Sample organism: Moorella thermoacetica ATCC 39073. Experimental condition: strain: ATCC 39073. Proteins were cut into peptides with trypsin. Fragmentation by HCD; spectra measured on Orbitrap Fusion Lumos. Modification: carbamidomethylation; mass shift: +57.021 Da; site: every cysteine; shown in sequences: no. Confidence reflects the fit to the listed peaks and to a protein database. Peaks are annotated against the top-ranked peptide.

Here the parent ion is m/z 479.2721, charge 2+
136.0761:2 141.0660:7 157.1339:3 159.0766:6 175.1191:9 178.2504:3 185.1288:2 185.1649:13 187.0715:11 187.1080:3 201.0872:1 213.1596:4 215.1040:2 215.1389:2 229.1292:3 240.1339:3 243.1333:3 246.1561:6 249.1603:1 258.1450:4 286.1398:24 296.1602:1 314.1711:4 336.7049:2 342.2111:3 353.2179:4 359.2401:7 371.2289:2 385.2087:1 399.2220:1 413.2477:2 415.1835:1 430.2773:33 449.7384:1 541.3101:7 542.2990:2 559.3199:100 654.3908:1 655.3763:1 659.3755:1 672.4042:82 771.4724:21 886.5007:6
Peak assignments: {"y1 +R": 175.1191, "y2 +A": 246.1561, "y3 +L": 359.2401, "y4 +A": 430.2773, "y5 +E": 559.3199, "y6 +I": 672.4042, "y6^2+": 336.7049, "y7 +V": 771.4724, "y8 +D": 886.5007, "b2 +AD": 187.0715, "b3 +V": 286.1398, "b4 +I": 399.2220, "y2-17": 229.1292, "y3-17": 342.2111, "y4-17": 413.2477, "y5-18": 541.3101, "y5-17": 542.2990, "y6-18": 654.3908, "y6-17": 655.3763, "a2": 159.0766, "a3": 258.1450, "a4": 371.2289, "internal AL-28": 157.1339, "internal AL": 185.1288, "internal VI-28": 185.1649, "internal DV-28": 187.1080, "internal EA": 201.0872, "internal VI": 213.1596, "internal DV": 215.1040, "internal IE-28": 215.1389, "internal IE": 243.1333, "internal IEA-18": 296.1602, "internal IEA": 314.1711, "internal EALA": 385.2087}
Rank 1: ADVIEALAR
Confidence: 0.99
Close rivals: none in contention
Elemental formula: C41H72N12O14
Monoisotopic mass: 956.5291 Da
Intensity explained: 94%
Precursor neutral mass: 956.530 Da
Order not fixed by the main ion series: none